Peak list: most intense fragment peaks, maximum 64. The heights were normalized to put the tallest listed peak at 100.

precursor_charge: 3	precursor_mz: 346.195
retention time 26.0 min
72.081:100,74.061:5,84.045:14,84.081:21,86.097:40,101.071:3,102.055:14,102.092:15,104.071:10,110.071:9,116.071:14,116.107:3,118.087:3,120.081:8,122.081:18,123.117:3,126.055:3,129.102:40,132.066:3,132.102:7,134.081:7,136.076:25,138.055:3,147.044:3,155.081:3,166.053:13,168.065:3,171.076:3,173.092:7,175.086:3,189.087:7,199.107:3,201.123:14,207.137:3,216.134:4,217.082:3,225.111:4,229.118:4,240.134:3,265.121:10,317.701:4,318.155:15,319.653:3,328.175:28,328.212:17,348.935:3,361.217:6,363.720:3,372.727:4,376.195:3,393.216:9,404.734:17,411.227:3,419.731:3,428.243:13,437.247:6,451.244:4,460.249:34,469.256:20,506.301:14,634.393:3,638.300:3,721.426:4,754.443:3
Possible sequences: {"VESSKLKVM[+15.9949]": "very high"}
Mods: oxidation on M9
Calculated monoisotopic mass: 1035.5634 Da
Matched intensity: 53%
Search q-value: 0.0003
From protein: Melanoma-associated antigen H1 (MAGEH1, Q9H213)
Taxon: Homo sapiens
Peak labels: 72.08 [imm V] | 86.10 [imm L/I] | 460.25 [y8-H2O++] | 84.08 [imm K-NH3] | 469.26 [y8++] | 404.73 [y7++] | 84.05 [imm E-H2O] | 102.06 [imm E] | 506.30 [y4] | 201.12 [a2] | 166.05 [y1] | 265.12 [y2] | 393.22 [y3] | 189.09 [ES-CO internal] | 361.22 [y6++] | 229.12 [b2] | 317.70 [y5++] | 721.43 [y6] | 216.13 [SK internal] | 634.39 [y5] | 217.08 [ES internal] | 754.44 [b7-H2O]

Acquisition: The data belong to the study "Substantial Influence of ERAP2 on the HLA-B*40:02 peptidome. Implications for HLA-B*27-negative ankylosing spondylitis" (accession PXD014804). The analysed material came from Homo sapiens. Conditions of this sample: strain: HMy2.C1R transfected with HLA-B*40:02; material: B lymphoblastoid cells; extract: HLA class I-bound peptides (W6/32 immunoaffinity, acid elution). Data were acquired on peptides that had not been treated with a protease. Data were collected with HCD fragmentation on Q Exactive.